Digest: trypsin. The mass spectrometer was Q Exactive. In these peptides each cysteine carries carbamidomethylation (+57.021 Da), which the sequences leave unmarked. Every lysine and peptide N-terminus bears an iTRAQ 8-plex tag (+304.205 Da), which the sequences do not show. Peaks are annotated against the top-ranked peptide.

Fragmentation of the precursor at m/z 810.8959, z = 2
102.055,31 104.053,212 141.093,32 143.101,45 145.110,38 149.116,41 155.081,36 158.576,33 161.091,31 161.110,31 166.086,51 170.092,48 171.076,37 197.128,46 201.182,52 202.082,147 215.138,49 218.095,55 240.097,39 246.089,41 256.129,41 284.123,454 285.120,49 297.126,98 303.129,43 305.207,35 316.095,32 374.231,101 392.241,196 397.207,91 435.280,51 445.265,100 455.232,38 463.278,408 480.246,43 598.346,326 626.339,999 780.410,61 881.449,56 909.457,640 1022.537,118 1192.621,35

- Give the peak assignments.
  102.055 imm. E; 104.053 imm. M; 155.081 int(PG); 166.086 y1+; 197.128 int(IT-H2O); 202.082 int(SN); 215.138 int(IT); 218.095 int(NM-CO); 246.089 int(NM); 284.123 int(PGE); 297.126 y2+; 303.129 int(TSN); 392.241 b1+; 397.207 int(PGEI); 435.280 a2+; 445.265 b2-H2O+; 463.278 b2+; 598.346 a3+; 626.339 b3+; 780.410 b5+; 909.457 b6+; 1022.537 b7+

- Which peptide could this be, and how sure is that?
  SAYPGEITSNMF (confident)

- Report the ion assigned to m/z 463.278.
  The peak at m/z 463.278 belongs to b2+, i.e. the first 2 residues (SA), charge 1+.

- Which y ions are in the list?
  y1 and y2.

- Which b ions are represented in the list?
  b1, b2, b3, b5, b6 and b7.

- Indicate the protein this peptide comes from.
  trypsin (A0A219KP13), residues 166 to 177.